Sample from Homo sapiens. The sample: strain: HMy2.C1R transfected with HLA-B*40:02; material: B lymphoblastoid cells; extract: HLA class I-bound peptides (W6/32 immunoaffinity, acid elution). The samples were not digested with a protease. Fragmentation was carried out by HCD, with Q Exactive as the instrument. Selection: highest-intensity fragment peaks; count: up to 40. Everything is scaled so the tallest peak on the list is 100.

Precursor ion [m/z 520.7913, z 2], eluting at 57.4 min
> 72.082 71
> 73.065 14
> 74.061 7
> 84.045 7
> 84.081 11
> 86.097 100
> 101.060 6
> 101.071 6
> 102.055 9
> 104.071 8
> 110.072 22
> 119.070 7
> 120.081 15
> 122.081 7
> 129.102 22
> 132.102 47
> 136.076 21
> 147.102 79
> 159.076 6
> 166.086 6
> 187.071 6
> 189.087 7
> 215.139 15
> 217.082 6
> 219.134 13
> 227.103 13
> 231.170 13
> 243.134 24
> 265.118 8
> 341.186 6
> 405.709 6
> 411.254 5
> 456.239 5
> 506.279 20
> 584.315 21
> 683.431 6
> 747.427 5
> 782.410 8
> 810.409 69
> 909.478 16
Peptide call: NERIAPEVL (0.90); else QRLADPEVL (0.10)
PTMs: none
Monoisotopic mass: 1039.5662 Da
Error: +1.8 ppm
Source protein: Bisphosphoglycerate mutase (BPGM, P07738)
Position in protein: 170-178
Protein's organism: Homo sapiens
Residues whose order the peaks leave open: N1-A5
Matched peaks, taking the likeliest candidate:
imm. V: 72.082
imm. E-H2O: 84.045
imm. L/I: 86.097
imm. E: 102.055
y1+: 132.102
internal-PE: 227.103
y2+: 231.170
b6++: 341.186
b7++: 405.709
b5+: 584.315
b7+: 810.409
b8+: 909.478